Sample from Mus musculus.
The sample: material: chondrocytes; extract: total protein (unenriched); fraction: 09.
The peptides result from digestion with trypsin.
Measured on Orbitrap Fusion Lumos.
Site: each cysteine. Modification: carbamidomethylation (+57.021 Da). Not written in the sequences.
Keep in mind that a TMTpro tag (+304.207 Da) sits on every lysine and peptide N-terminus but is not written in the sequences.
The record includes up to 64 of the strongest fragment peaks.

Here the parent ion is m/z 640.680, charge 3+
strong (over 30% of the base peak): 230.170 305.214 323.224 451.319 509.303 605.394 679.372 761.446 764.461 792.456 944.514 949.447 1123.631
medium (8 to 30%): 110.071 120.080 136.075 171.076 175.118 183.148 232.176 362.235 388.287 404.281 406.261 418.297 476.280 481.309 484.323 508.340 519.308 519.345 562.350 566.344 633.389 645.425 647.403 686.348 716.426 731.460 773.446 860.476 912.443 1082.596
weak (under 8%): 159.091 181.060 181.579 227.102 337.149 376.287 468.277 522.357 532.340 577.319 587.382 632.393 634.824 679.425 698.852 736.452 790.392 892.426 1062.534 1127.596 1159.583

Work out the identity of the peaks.
y1+ +R 175.118
y7+ 892.426
y8+ +G 949.447
y9+ +I 1062.534
y10+ +P 1159.583
b1+ +T 406.261
b2+ +I 519.345
b3+ +Q 647.403
b4+ +N 761.446
immonium W 159.091
whole tag 305.214

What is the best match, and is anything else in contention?
1) TIQNPIGSTWNTQR | 99%

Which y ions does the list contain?
y1, y7, y8, y9 and y10.